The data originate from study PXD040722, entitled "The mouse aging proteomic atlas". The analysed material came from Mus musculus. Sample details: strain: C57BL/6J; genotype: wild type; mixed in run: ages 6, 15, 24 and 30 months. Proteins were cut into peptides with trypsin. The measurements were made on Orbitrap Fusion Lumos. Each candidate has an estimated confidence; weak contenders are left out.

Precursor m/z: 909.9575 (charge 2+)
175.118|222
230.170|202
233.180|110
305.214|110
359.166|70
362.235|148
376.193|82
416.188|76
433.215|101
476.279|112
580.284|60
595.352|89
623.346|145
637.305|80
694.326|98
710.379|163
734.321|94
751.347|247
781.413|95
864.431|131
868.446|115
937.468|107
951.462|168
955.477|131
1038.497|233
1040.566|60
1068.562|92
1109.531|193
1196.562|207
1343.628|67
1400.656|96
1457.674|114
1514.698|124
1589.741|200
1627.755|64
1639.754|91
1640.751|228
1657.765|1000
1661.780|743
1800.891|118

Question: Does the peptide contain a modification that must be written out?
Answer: Yes: a TMTpro tag on the N-terminus.

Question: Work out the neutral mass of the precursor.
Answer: M = (m/z − 1.00728) × 2 = 1817.900 Da.

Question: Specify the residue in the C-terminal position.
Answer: Arginine, written R.

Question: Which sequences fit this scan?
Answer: [TMTpro]-GGGFSASSLGGGFGGGSR
Match probability: 0.99

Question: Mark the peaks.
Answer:
- 175.12: y1
- 305.21: whole tag
- 359.17: y4-NH3
- 362.24: b1
- 376.19: y4
- 416.19: y5-NH3
- 433.22: y5
- 476.28: b3
- 580.28: y6
- 595.35: a4
- 623.35: b4
- 637.31: y7
- 694.33: y8
- 710.38: b5
- 734.32: y9-NH3
- 751.35: y9
- 781.41: b6
- 864.43: y10
- 868.45: b7
- 937.47: b8-H2O
- 951.46: y11
- 955.48: b8
- 1038.50: y12
- 1040.57: a9
- 1068.56: b9
- 1109.53: y13
- 1196.56: y14
- 1343.63: y15
- 1400.66: y16
- 1457.67: y17